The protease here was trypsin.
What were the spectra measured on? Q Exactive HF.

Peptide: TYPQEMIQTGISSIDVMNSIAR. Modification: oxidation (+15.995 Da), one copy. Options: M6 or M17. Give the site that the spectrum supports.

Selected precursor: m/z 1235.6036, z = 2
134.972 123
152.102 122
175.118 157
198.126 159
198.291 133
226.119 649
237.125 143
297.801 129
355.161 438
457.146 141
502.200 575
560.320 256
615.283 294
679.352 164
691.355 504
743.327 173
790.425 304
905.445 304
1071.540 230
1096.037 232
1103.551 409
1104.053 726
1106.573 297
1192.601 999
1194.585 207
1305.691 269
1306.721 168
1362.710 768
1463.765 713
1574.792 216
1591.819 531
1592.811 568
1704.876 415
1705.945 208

The fragment evidence, y11 at 1192.601, y13 at 1362.710 and y14 at 1463.765, agrees with M6 but not with M17. M6 is the modified position, so the peptide reads TYPQEM[Oxidation]IQTGISSIDVMNSIAR.

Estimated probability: 99%
Annotation: 175.118 [y1], 560.320 [y5], 691.355 [y6], 790.425 [y7], 905.445 [y8], 1192.601 [y11], 1305.691 [y12], 1362.710 [y13], 1463.765 [y14], 1591.819 [y15], 1704.876 [y16], 1103.551 [y20 2+], 1574.792 [y15-NH3], 237.125 [a2], 198.126 [int PQ-CO], 226.119 [int PQ], 355.161 [int PQE], 502.200 [int PQEM[Oxidation]], 615.283 [int PQEM[Oxidation]I], 1104.053 [y20 2+ isotope], 1592.811 [y15 isotope]